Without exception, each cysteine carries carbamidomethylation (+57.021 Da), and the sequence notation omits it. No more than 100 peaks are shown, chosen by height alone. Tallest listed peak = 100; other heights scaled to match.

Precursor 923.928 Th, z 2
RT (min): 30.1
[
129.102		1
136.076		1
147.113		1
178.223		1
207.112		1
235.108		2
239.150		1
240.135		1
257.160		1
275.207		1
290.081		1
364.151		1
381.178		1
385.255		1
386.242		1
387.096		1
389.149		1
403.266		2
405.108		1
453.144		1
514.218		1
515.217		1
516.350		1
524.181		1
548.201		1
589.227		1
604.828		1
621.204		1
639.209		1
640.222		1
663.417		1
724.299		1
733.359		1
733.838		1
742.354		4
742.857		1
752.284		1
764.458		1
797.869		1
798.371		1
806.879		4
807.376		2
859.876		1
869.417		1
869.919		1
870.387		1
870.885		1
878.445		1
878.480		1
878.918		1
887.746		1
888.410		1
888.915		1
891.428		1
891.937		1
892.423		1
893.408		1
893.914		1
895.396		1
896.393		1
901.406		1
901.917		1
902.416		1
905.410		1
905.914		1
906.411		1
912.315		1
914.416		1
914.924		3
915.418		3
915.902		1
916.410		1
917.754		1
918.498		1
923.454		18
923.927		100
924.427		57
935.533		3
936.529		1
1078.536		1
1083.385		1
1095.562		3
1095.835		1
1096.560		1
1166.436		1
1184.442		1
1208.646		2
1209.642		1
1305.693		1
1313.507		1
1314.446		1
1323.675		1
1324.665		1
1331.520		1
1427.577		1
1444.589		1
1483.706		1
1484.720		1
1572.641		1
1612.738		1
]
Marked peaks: 147.113 y1 +K, 275.207 y2 +K, 403.266 y3 +Q, 516.350 y4 +I, 663.417 y5 +F, 764.458 y6 +T, 935.533 y8 +GN, 1095.562 y9 +C, 1208.646 y10 +L, 604.828 y10^2, 1323.675 y11 +D, 1483.706 y12 +C, 742.354 y12^2, 1612.738 y13 +E, 806.879 y13^2, 888.410 y14^2 +Y, 235.108 b2 +AY, 364.151 b3 +E, 524.181 b4 +C, 639.209 b5 +D, 752.284 b6 +L, 912.315 b7 +C, 1083.385 b9 +GN, 1184.442 b10 +T, 1331.520 b11 +F, 1444.589 b12 +I, 1572.641 b13 +Q, 129.102 y1-H2O, 385.255 y3-H2O, 386.242 y3-NH3, 918.498 y8-NH3, 1078.536 y9-NH3, 733.359 y12-H2O^2, 733.838 y12-NH3^2, 797.869 y13-H2O^2, 621.204 b5-H2O, 1166.436 b10-H2O, 1313.507 b11-H2O, 1427.577 b12-NH3, 207.112 a2, 724.299 a6, 914.924 p-H2O^2, 923.927 p^2, 257.160 internal QK, 290.081 internal EC, 387.096 internal ECD-H2O, 389.149 internal CDL, 405.108 internal ECD, 453.144 internal YEC, 136.076 imm Y, 742.857 y12^2 M+1, 798.371 y13-H2O^2 M+1, 807.376 y13^2 M+1, 888.915 y14^2 M+1, 915.418 p-H2O^2 M+1, 924.427 p^2 M+1, 936.529 y8 M+1, 1096.560 y9 M+1, 1209.642 y10 M+1, 1484.720 y12 M+1
Proposed peptide: AYECDLCGNTFIQKK - firm, 99%
Modifications: only the fixed ones; Chemical formula: C79H123N21O26S2; Backbone bonds with an ion: 13 of 14; Observed mass: 1845.841 Da; Order not fixed by the main ion series: G8-N9

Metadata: The sample: run type: standard. Tandem mass spectra were obtained by HCD. The sample consists of synthetic peptides.